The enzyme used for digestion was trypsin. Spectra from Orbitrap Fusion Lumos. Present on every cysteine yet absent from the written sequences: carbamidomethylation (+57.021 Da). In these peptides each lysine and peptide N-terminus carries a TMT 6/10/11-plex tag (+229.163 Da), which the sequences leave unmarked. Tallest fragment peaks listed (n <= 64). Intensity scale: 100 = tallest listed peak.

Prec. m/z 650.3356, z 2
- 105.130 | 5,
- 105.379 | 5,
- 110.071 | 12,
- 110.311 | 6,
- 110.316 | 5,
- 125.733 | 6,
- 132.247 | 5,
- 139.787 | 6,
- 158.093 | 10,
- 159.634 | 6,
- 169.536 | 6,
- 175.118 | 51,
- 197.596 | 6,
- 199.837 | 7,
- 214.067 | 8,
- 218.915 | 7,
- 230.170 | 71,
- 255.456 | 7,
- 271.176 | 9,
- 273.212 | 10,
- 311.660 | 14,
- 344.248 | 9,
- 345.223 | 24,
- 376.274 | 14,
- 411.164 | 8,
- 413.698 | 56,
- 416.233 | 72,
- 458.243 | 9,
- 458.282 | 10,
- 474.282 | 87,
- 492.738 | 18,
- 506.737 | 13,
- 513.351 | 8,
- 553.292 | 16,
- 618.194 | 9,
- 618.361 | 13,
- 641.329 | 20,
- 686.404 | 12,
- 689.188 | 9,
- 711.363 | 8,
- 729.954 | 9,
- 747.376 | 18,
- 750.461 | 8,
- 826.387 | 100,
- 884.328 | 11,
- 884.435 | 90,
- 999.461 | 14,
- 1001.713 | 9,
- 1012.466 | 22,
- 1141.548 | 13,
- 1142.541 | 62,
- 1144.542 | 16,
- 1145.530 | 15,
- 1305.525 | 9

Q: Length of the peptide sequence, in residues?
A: Peptide length = 9 residues.

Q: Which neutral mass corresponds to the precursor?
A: 1298.657 Da [(m/z − 1.00728) × 2].

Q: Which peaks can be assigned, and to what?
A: 175.118: y1 | 474.282: y3 | 747.376: y6 | 884.435: y7 | 999.461: y8 | 416.233: b2 | 553.292: b3 | 711.363: b5 | 826.387: b6 | 413.698: b6²⁺ | 1012.466: b7 | 506.737: b7²⁺ | 158.093: y1-NH3 | 271.176: y2-NH3 | 311.660: b4-H2O²⁺ | 273.212: a1 | 641.329: parent-H2O²⁺ | 411.164: DHSA internal | 110.071: imm(H) | 230.170: intact tag

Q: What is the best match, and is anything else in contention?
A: ADHSADWLR [near certain]